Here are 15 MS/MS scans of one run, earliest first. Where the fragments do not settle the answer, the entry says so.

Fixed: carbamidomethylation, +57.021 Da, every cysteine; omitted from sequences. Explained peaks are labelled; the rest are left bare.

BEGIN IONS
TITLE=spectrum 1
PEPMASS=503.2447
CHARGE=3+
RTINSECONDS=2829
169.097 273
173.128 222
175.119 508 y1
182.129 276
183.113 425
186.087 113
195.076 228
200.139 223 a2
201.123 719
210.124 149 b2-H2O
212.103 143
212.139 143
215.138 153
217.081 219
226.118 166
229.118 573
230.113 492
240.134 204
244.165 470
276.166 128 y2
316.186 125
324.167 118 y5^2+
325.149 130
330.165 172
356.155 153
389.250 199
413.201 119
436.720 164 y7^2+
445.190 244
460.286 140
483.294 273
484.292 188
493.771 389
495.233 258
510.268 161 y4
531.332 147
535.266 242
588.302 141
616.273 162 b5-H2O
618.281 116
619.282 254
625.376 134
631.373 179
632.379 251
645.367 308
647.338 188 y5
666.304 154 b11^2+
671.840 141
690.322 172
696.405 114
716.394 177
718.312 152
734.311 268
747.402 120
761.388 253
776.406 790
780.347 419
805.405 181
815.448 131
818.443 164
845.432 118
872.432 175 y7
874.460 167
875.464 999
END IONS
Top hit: QVYQDPQHAYTR isolated at M+2 (tentative, 60%); or other (tentative, 40%)

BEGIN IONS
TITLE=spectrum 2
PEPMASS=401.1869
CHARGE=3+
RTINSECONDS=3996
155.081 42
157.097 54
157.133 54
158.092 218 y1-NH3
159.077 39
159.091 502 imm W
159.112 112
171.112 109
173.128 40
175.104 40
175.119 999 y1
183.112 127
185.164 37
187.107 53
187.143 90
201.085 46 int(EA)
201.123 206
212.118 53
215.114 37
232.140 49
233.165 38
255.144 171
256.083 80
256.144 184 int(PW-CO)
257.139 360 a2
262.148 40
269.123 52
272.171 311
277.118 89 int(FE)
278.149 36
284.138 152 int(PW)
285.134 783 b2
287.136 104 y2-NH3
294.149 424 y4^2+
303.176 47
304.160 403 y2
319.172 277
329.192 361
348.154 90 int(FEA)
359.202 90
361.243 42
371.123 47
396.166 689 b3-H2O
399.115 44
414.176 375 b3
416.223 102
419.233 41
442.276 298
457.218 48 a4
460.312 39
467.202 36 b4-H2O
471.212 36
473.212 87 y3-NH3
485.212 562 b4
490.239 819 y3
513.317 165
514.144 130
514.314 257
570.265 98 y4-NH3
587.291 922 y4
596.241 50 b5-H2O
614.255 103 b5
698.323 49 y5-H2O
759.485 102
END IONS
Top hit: HFEAEPWER isolated at M+1 (firm, 99%)
Calculated mass: 1199.5360 Da
Intensity explained: 67%
Cleavages seen: 7 of 8
Residues whose order the peaks leave open: H1-F2

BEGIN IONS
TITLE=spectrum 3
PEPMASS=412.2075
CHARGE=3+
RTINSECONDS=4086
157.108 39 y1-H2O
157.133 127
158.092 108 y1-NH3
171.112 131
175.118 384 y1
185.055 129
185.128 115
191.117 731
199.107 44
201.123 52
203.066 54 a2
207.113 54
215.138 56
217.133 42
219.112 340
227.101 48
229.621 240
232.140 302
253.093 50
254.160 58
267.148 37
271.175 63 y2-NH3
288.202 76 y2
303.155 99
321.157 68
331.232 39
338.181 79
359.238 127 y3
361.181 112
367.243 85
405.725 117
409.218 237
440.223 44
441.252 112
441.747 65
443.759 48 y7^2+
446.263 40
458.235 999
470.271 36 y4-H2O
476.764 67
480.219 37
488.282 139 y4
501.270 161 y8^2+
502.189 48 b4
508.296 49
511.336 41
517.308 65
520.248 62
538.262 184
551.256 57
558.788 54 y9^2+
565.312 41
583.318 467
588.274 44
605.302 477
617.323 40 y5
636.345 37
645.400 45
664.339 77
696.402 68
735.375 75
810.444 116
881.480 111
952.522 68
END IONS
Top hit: DDDRLEEALR isolated at M+3 (good, 90%)
Calculated mass: 1230.5840 Da
Intensity explained: 17%
Cleavages seen: 9 of 9
Residues whose order the peaks leave open: none

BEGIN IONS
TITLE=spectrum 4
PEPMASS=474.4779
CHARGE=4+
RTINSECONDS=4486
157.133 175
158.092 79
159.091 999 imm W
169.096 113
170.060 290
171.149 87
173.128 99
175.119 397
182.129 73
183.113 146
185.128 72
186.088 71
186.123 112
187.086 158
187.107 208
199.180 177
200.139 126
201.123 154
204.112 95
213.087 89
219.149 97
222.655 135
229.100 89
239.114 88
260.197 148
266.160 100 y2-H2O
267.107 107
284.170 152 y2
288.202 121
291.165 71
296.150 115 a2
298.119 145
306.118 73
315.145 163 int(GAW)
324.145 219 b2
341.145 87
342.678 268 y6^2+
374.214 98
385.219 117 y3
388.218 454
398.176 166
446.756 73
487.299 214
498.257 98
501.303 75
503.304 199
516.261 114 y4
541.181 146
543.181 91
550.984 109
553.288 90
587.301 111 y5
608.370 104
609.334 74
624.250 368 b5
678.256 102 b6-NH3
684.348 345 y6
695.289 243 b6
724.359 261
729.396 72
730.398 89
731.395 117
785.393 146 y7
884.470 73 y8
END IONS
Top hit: HWENGAWQVTPAMTHK isolated at M+2 (firm, 99%)
Calculated mass: 1891.8788 Da
Intensity explained: 36%
Cleavages seen: 10 of 15
Residues whose order the peaks leave open: H1-W2, E3-G5, W7-Q8, H15-K16

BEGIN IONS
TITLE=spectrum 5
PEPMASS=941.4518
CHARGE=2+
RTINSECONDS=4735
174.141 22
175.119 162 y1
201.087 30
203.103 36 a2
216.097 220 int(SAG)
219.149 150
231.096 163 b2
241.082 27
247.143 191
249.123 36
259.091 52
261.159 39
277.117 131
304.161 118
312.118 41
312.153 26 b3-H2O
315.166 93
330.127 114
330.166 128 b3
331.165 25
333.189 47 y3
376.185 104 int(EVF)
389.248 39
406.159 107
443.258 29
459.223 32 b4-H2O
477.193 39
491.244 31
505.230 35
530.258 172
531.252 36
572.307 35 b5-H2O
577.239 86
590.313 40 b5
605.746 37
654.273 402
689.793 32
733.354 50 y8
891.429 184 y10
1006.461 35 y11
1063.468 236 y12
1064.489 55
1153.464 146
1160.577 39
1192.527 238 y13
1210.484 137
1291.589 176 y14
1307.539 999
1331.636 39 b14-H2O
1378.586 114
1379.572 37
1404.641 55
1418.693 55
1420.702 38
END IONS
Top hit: TEVFLVEGDSAGGSAQTGR isolated at M+1 (firm, 99%)
Calculated mass: 1879.8912 Da
Intensity explained: 34%
Cleavages seen: 10 of 18
Residues whose order the peaks leave open: T1-E2, F4-L5, S10-A11, G12-Q16, T17-G18

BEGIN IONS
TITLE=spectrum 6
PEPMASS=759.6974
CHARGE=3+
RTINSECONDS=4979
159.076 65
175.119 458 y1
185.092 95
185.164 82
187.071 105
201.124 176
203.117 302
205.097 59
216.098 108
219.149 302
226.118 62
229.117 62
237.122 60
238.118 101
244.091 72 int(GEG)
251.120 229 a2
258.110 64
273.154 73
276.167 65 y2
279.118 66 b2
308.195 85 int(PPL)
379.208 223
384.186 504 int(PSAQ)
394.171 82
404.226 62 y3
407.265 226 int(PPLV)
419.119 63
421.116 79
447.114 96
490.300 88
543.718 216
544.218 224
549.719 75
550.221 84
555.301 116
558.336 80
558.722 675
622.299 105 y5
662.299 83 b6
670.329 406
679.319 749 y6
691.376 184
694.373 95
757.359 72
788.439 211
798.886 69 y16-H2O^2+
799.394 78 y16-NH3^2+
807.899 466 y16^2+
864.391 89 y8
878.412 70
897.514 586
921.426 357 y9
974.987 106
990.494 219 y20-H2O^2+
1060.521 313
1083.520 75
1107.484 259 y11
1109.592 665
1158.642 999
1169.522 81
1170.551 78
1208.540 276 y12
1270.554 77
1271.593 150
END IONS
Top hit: FMPSAQPPLVTGEGGQGSMQTR isolated at M+1 (firm, 99%)
Calculated mass: 2275.0725 Da
Intensity explained: 36%
Cleavages seen: 11 of 21
Residues whose order the peaks leave open: F1-M2, P3-Q6, P7-V10, G12-E13, G15-Q16, S18-M19

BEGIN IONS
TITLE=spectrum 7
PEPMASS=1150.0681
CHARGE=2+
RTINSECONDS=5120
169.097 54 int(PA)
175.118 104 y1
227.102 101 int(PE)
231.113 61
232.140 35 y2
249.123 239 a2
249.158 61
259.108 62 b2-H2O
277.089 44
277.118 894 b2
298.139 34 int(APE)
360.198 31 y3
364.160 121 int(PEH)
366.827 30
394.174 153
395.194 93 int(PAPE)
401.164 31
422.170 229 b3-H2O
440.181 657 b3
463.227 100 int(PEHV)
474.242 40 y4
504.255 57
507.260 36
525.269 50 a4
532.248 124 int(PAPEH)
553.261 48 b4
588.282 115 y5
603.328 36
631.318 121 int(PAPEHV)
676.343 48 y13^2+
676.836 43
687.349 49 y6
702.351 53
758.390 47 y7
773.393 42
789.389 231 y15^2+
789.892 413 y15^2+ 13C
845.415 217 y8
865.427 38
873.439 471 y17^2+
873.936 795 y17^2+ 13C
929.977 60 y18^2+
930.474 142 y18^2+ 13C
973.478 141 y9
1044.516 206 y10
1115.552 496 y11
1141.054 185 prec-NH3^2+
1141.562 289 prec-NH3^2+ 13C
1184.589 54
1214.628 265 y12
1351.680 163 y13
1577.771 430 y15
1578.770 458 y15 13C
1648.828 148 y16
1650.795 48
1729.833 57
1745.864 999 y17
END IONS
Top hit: EFYIPAPEHVAAQSAVNNQGR isolated at M+1 (firm, 99%)
Calculated mass: 2297.1189 Da
Intensity explained: 92%
Cleavages seen: 18 of 20
Residues whose order the peaks leave open: E1-F2, P7-E8

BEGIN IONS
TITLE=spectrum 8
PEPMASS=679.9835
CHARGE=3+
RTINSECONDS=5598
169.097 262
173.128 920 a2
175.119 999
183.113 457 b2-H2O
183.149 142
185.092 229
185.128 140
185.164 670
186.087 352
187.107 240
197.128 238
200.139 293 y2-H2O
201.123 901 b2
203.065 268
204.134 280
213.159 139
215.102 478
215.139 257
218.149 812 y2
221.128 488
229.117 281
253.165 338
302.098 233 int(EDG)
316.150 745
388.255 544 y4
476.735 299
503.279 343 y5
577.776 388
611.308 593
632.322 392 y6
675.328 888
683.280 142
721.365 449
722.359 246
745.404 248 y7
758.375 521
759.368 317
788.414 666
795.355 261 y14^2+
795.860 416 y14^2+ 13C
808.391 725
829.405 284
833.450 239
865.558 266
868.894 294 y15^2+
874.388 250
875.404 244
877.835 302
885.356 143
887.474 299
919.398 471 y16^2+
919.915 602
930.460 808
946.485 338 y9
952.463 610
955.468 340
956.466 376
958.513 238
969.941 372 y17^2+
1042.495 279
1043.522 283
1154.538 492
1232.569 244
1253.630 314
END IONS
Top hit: VTTFNDQTYSNLEDGLAK, carrying a sodium ion in place of a proton (+21.982 Da) at an undetermined site (good, 90%)

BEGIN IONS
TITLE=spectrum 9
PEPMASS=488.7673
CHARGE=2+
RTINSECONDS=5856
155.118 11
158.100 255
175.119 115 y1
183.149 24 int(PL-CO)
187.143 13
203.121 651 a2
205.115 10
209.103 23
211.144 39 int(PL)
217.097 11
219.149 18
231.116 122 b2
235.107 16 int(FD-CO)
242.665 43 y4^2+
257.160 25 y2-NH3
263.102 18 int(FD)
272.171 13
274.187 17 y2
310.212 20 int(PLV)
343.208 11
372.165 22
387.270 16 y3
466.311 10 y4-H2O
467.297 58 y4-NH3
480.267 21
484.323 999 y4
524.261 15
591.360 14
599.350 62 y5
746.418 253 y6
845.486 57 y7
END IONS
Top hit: MVFDPLVR (firm, 99%)
Calculated mass: 975.5212 Da
Intensity explained: 85%
Cleavages seen: 7 of 7
Peptide ends: one end was not made by the enzyme
Residues whose order the peaks leave open: none

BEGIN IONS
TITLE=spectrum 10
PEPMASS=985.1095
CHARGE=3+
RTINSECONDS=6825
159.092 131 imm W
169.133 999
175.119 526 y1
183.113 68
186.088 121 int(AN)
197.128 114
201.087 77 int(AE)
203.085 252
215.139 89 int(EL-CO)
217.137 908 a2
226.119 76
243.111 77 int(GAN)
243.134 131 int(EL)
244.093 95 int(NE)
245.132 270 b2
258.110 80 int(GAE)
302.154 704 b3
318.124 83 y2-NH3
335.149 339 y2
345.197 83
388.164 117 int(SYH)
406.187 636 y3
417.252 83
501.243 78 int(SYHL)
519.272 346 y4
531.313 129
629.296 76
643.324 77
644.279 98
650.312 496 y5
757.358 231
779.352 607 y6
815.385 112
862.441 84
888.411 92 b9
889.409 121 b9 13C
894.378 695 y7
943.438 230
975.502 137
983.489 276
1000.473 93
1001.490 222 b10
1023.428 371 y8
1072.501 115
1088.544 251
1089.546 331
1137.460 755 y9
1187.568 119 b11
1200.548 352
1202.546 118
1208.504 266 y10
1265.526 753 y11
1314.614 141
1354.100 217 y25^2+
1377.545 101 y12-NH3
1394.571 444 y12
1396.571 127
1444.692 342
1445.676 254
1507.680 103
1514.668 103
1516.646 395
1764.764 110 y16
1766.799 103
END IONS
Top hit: LMGAGASYHLWGAELEGANEDEMLACR isolated at M+2 (firm, 99%)
Calculated mass: 2950.3048 Da
Intensity explained: 63%
Cleavages seen: 17 of 26
Residues whose order the peaks leave open: L1-M2, A4-H9, G12-L15

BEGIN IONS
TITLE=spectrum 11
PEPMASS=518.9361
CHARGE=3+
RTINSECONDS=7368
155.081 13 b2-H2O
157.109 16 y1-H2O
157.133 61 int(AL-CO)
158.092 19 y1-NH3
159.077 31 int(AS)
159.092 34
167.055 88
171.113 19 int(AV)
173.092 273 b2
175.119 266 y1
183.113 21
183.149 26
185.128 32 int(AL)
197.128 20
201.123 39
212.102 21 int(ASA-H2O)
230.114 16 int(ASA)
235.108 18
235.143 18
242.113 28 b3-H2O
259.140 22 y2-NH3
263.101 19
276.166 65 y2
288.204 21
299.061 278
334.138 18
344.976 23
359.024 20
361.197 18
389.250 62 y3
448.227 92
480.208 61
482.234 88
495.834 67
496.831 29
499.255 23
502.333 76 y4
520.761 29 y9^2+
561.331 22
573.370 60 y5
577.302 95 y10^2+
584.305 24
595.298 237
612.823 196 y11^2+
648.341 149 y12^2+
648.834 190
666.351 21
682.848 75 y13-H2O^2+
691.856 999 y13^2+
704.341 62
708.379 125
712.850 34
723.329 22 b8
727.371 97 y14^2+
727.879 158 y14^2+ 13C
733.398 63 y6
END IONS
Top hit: TASAALDAVCALITR, carrying a sodium ion in place of a proton (+21.982 Da) at an undetermined site (good, 90%)

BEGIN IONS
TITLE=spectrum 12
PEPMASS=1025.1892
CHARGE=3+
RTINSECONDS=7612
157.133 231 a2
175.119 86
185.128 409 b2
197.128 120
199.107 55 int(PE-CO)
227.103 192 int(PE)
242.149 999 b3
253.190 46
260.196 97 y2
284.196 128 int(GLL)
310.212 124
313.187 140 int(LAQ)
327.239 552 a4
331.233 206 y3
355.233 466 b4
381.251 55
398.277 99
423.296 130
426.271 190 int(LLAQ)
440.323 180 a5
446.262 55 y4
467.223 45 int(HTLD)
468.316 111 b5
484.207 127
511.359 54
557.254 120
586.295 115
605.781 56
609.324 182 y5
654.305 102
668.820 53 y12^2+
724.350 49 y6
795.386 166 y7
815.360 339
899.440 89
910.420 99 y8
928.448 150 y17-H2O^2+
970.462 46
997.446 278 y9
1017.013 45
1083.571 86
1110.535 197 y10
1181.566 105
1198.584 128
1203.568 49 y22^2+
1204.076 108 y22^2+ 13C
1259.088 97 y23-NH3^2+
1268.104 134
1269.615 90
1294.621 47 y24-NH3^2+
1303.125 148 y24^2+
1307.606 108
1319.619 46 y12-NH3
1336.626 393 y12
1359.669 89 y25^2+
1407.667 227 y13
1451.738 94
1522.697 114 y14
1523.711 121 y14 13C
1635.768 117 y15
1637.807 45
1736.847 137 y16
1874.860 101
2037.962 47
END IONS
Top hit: LAGLLAQANLAYHTLDAPEISDADYDALK isolated at M+1 (firm, 99%)
Calculated mass: 3071.5451 Da
Intensity explained: 72%
Cleavages seen: 19 of 28
Residues whose order the peaks leave open: L1-A2, A6-Q7, A8-H13, P18-E19, L28-K29

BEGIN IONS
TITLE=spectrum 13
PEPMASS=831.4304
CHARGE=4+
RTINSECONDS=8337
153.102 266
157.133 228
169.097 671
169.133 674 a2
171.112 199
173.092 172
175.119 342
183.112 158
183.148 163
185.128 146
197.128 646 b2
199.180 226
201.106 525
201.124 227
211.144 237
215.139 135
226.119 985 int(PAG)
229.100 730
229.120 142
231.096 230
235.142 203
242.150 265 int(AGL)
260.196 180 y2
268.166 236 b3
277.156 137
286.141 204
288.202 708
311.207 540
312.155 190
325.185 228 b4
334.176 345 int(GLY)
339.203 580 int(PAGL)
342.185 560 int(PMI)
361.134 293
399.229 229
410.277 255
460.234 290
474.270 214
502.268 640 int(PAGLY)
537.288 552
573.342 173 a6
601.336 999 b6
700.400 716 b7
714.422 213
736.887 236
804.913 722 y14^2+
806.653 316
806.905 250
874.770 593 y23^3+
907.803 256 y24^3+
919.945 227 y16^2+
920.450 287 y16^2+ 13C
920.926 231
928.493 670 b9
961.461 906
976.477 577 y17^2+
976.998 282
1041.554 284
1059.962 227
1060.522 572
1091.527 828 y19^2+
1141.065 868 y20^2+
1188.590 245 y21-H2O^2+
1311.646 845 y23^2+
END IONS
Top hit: VPAGLYVPMIVTEIDDHGQAAWDRNEALIK isolated at M+1 (good, 90%)
Calculated mass: 3320.6863 Da
Intensity explained: 52%
Cleavages seen: 12 of 29
Residues whose order the peaks leave open: V1-P2, L5-Y6, P8-M9, T12-E13, H17-L28, I29-K30

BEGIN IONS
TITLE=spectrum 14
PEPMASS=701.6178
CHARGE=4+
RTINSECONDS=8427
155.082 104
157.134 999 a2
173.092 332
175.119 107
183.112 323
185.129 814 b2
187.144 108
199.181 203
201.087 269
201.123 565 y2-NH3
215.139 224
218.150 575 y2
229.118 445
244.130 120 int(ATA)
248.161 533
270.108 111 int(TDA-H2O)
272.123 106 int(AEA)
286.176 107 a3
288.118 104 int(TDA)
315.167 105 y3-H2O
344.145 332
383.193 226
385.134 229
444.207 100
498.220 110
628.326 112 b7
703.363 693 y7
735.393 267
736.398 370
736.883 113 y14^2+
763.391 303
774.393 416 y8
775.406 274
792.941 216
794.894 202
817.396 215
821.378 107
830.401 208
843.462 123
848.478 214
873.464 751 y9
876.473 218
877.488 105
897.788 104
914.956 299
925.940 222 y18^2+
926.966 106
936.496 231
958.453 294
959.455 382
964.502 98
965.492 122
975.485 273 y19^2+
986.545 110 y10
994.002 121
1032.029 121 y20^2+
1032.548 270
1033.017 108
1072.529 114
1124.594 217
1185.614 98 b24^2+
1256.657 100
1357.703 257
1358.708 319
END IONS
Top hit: LAEATAALIVGLADGYEHIVAPATTDAK plus a sodium ion in place of a proton (+21.982 Da), site not determined (tentative, 40%); or other (tentative, 60%)

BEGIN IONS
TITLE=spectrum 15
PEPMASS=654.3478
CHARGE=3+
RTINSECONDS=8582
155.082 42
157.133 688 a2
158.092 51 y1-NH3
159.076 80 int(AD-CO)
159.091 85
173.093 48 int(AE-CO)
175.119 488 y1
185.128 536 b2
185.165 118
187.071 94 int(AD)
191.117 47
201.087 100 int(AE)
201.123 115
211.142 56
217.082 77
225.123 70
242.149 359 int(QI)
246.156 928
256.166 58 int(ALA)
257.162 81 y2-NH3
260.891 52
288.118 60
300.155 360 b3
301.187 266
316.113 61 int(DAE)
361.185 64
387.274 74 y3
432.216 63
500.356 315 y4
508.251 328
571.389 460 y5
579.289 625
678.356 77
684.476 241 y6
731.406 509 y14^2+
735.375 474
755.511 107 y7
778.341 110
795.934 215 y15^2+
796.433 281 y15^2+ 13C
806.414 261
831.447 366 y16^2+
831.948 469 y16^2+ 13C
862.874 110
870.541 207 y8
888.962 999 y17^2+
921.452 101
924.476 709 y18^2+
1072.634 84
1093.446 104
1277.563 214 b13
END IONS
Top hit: IADAEGAQIAEDALALIVR + a sodium ion in place of a proton (+21.982 Da) (site open) (good, 90%)

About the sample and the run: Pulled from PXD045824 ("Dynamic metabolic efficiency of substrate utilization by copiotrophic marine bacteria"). The study's record names Alteromonas macleodii and Ruegeria pomeroyi DSS-3. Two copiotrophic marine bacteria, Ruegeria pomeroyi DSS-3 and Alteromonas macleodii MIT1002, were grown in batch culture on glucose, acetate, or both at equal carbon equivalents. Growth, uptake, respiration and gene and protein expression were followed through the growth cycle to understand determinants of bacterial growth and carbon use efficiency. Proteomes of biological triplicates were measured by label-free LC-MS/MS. Experimental condition: strain: DSS-3; material: cells; medium: acetate. Digested with trypsin. The measurements were made on Orbitrap Fusion.